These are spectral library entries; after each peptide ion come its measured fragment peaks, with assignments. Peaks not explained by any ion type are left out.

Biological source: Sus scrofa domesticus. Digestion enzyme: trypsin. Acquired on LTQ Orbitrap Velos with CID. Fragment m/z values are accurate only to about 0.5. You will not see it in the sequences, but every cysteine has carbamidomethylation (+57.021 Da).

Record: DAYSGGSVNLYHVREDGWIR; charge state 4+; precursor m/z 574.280
187.0 6 b2
332.2 4 b3-H2O
350.3 8 b3
437.2 5 b4
533.3 3 b6-H2O
601.4 12 y15 3+
620.3 69 y16 3+ or b7-H2O
649.3 100 y17 3+
666.1 10 y10 2+
703.7 77 y18 3+
722.6 5 y11 2+
779.5 4 y12 2+
829.1 5 y13 2+
Match probability: 0.99